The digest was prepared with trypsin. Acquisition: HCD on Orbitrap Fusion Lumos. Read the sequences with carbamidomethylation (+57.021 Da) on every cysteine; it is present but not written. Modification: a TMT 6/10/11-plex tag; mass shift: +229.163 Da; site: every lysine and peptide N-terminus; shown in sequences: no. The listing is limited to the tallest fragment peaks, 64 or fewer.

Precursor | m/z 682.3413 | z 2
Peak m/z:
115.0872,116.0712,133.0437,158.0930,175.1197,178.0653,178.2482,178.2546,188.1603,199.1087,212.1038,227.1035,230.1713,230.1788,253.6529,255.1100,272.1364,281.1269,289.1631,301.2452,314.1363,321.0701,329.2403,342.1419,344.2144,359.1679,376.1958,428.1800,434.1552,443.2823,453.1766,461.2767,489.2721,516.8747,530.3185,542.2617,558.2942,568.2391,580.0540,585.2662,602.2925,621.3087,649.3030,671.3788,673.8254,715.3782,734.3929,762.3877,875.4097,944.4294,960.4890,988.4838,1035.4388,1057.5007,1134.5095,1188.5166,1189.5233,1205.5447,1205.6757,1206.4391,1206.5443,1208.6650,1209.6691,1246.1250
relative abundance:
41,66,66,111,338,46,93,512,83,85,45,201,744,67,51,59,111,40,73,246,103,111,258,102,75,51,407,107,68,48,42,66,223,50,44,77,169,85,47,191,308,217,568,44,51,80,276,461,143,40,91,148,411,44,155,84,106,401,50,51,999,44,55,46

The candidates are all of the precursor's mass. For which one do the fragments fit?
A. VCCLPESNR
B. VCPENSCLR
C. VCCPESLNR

VCCLPESNR, choice A. Matched ions (b and y): 12 for A, 7 for B and 8 for C.

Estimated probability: 99%
Annotated peaks:
| m/z | ion |
|---|---|
| 133.0437 | immonium C(cam) |
| 158.0930 | y1-NH3 |
| 175.1197 | y1 |
| 199.1087 | int. PE-CO |
| 227.1035 | int. PE |
| 230.1713 | tag ion |
| 272.1364 | y2-NH3 |
| 289.1631 | y2 |
| 301.2452 | a1 |
| 314.1363 | int. PES |
| 321.0701 | int. CC |
| 329.2403 | b1 |
| 359.1679 | y3-NH3 |
| 376.1958 | y3 |
| 428.1800 | int. PESN |
| 434.1552 | int. CCL |
| 461.2767 | a2 |
| 489.2721 | b2 |
| 585.2662 | y5-NH3 |
| 602.2925 | y5 |
| 621.3087 | a3 |
| 649.3030 | b3 |
| 673.8254 | p-NH3++ |
| 715.3782 | y6 |
| 734.3929 | a4 |
| 762.3877 | b4 |
| 875.4097 | y7 |
| 960.4890 | a6 |
| 988.4838 | b6 |
| 1035.4388 | y8 |
| 1057.5007 | b7-H2O |